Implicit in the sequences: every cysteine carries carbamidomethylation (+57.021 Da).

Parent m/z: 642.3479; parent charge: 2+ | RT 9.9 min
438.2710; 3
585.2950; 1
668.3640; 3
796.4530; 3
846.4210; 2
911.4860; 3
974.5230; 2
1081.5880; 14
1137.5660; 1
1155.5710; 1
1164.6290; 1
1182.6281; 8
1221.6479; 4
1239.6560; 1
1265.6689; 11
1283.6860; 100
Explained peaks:
- y3, 438.2710
- y5, 668.3640
- y6, 796.4530
- b8, 846.4210
- y7, 911.4860
- b9, 974.5230
- y9, 1081.5880
- b10, 1137.5660
- y10-H2O, 1164.6290
- y10, 1182.6281
- parent, 1283.6860
ID: TTGIDKTEKYK (80%); or TTGLDKTEKYK (15%)
Mass alone cannot separate the I and L versions.
Precursor neutral mass: 1282.681 Da

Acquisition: Sample source (organism): Flavobacterium johnsoniae. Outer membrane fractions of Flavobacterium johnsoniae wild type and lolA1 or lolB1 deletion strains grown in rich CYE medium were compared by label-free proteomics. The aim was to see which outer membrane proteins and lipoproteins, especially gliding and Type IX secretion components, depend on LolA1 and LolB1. The proteins underwent trypsin digestion. The spectra were recorded on timsTOF Pro.